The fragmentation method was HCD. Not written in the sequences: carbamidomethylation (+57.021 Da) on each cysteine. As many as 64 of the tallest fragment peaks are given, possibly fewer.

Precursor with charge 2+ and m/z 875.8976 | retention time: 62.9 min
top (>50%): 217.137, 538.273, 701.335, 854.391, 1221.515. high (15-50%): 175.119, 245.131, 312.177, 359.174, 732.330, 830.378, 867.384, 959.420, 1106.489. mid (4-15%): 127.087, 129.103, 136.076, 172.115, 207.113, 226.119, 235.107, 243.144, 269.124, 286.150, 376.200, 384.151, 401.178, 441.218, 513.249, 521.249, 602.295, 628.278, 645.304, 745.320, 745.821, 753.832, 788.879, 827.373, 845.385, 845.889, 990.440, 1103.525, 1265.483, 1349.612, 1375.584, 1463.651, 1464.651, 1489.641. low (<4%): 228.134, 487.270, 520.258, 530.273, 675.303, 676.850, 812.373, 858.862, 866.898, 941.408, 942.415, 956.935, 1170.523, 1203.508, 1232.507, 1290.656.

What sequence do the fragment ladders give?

The uncharged mass of the precursor at m/z 875.8976 (2+) is 1749.781 Da.

Reading from the C-terminal end, the y series starts at water plus a proton (19.018):
y1 175.119: +156.101 = R
y2 312.177: +137.058 = H
y3 441.218: +129.041 = E
y4 538.273: +97.055 = P
y5 701.335: +163.062 = Y
y6 830.378: +129.043 = E
y7 959.420: +129.042 = E
y8 1106.489: +147.069 = F
y9 1221.515: +115.026 = D
y10 1349.612: +128.097 = K
y11 1463.651: +114.039 = N
Last y -> MH+ (whole peptide): 287.14 = a gap, perhaps M + R, or T + W

b ladder from the N-terminus, baseline proton = 1.007:
b 530.273: +529.266 = an open gap
b 645.304: +115.031 = D

The steps fix [287.14]NKDFEEYPEHR, where a mass stands for residues that they leave open.

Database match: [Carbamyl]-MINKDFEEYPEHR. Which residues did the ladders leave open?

The gap of 287.14 is [Carbamyl]-MI, calculated 287.130.
The peptide's calculated mass is 1749.778 Da.

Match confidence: 99%
Annotation:
ion	m/z
y1	175.119
y2	312.177
y3	441.218
y4	538.273
y5	701.335
y6	830.378
y7	959.420
y8	1106.489
y9	1221.515
y10	1349.612
y10^2	675.303
y11	1463.651
y11^2	732.330
y12^2	788.879
b4	530.273
b5	645.304
y4-H2O	520.258
y4-NH3	521.249
y6-H2O	812.373
y7-H2O	941.408
y9-H2O	1203.508
b4-NH3	513.249
b5-NH3	628.278
p-H2O^2	866.898
p-NH3^2	867.384
int. IN	228.134
int. NK	243.144
immonium Y	136.076
y7-H2O 13C	942.415
y11 13C	1464.651